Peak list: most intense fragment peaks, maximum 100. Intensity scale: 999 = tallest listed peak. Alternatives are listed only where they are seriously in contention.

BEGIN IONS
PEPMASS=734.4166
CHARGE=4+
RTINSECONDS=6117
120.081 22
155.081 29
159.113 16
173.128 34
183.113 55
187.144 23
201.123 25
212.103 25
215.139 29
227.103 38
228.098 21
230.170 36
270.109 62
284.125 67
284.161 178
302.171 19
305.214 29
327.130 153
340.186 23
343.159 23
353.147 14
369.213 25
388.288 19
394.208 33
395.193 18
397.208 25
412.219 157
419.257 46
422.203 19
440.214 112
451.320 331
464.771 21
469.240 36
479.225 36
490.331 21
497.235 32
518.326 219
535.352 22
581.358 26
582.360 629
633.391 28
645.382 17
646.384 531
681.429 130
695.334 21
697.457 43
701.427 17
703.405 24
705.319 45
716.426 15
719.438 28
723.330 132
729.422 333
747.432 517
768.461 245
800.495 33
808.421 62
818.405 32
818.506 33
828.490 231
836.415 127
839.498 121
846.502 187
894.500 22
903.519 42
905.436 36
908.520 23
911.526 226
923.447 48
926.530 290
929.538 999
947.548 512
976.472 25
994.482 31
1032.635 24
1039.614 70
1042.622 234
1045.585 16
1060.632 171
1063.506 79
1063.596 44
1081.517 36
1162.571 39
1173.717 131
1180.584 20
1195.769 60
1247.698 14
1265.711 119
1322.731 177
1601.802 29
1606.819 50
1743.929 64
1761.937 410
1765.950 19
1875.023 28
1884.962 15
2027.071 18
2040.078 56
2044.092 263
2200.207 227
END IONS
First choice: [+304.2071]-GGVQTVTLIPGDGIGPEISASVMK[+304.2071]
ID confidence: secure, 99%
PTMs: a TMTpro tag on the N-terminus and a TMTpro tag on K24; Calculated mass: 2933.6393 Da; Precursor mass error: -0.7 ppm; Intensity explained: 75%; Bonds covered: 17 of 23; Protein match: Isocitrate dehydrogenase [NAD] subunit alpha, mitochondrial (Idh3a, Q99NA5); Specificity: one end was not made by the enzyme; Stretches of unproven order: G1-G2, P10-I14, P16-E17
Peak labels:
int(PG): 155.081
int(TV-CO): 173.128
int(TV-H2O): 183.113
int(TL-CO): 187.144
int(TV): 201.123
int(TL): 215.139
int(PE): 227.103
int(PGD): 270.109
int(GPE): 284.125
int(TVT-H2O): 284.161
int(TVT): 302.171
cleaved tag: 305.214
int(PGDG): 327.130
int(PEI): 340.186
int(GDGI): 343.159
int(IGPE): 397.208
b2: 419.257
int(PGDGI): 440.214
y1: 451.320
a3: 490.331
int(PGDGIG): 497.235
b3: 518.326
y2: 582.360
b4: 646.384
y3: 681.429
a5: 719.438
b5-H2O: 729.422
b5: 747.432
y4: 768.461
a6: 818.506
b6-H2O: 828.490
y5: 839.498
b6: 846.502
y6-H2O: 908.520
y6: 926.530
b7-H2O: 929.538
b7: 947.548
a8: 1032.635
y7: 1039.614
b8-H2O: 1042.622
b8: 1060.632
b9: 1173.717
y9-H2O: 1247.698
y9: 1265.711
y10: 1322.731
y15-H2O: 1743.929
y15: 1761.937
y16: 1875.023

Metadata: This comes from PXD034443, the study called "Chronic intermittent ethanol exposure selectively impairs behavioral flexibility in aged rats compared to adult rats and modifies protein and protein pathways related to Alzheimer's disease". Derived from Rattus norvegicus. enzyme=trypsin. Instrument | Q Exactive HF.